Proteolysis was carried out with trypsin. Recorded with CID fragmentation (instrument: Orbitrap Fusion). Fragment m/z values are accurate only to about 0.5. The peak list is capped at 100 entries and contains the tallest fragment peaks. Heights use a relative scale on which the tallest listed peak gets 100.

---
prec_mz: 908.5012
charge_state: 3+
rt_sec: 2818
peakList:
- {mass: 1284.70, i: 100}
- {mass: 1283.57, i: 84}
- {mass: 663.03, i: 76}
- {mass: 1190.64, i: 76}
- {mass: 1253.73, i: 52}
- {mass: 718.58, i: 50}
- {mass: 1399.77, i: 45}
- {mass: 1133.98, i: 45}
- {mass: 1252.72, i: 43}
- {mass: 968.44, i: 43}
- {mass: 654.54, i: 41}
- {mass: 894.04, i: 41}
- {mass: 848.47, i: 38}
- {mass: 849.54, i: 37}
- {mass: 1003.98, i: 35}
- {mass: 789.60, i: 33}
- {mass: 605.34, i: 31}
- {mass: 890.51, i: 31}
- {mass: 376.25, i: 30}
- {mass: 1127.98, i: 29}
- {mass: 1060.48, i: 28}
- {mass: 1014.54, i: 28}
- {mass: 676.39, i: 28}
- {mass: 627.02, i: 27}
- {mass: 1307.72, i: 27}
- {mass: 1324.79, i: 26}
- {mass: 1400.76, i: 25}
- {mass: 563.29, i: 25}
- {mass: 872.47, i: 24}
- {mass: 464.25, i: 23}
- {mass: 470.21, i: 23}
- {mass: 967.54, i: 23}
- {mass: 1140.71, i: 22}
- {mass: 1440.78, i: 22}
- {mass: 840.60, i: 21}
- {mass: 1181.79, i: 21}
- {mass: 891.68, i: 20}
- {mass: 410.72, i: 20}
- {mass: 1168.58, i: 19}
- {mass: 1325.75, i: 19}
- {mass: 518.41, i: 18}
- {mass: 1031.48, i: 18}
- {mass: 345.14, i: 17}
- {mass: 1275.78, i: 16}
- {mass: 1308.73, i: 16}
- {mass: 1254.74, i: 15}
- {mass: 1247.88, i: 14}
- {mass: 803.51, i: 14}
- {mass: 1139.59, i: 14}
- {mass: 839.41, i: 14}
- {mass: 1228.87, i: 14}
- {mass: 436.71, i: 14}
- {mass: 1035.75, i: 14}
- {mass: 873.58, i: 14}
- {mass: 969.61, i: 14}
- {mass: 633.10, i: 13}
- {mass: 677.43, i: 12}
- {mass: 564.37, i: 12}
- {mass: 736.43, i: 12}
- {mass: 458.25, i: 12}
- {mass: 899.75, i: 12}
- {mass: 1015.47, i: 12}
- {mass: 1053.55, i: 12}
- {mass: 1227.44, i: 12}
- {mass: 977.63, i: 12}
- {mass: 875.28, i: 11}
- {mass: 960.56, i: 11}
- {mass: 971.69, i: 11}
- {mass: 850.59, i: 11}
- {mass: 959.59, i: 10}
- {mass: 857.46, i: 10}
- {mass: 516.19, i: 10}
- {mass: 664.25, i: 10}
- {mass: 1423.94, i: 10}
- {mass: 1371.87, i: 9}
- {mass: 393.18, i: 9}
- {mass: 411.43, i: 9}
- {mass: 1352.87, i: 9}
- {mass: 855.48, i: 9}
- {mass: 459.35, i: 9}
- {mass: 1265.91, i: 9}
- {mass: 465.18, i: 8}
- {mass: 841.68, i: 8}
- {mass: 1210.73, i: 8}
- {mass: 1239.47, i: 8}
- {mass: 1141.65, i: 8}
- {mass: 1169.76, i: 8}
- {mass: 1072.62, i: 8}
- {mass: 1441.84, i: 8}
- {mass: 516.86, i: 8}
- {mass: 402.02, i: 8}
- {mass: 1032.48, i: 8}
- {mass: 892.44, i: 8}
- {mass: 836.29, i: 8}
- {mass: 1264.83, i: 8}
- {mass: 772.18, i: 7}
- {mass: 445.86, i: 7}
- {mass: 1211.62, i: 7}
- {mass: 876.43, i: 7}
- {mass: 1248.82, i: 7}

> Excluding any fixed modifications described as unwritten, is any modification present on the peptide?
Yes. Modification entry: a TMT 6/10/11-plex tag on the N-terminus.

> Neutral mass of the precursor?
2722.482 Da, where the mass equals 3 times (m/z − 1.00728).

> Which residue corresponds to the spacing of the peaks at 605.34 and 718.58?
The gap equals 113.24 and corresponds to leucine or isoleucine (L/I), which has a residue mass of 113.08.

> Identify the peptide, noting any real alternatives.
[TMT6plex]-DLFIATYQAFPPVPNPPRPPTR [high]

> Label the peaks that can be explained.
663.03	y12^2
1190.64	y21^2
718.58	b4
1399.77	b10
1133.98	y20^2
1252.72	b9
968.44	y17^2
1003.98	y18^2
789.60	b5
605.34	b3
890.51	b6
1127.98	b18^2
1014.54	y9-NH3
1307.72	y12-NH3
1324.79	y12
1400.76	b10 M+1
470.21	y4
891.68	b6 M+1
1325.75	y12 M+1
1031.48	y9
345.14	b1
1308.73	y12-NH3 M+1
803.51	y7-NH3
736.43	y13^2
458.25	b2
1015.47	y9-NH3 M+1
1053.55	b7
1210.73	y11-NH3
1032.48	y9 M+1
836.29	y15^2
772.18	y14^2
445.86	b6^2
1211.62	y11-NH3 M+1

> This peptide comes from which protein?
Beta-arrestin-2 (ARRB2, P32121), residues 79 to 100.

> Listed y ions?
y4, y9, y12, y13, y14, y15, y17, y18, y20 and y21.

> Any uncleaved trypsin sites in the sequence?
Missed cleavages: none.

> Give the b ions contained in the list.
b1, b2, b3, b4, b5, b6, b7, b9, b10 and b18.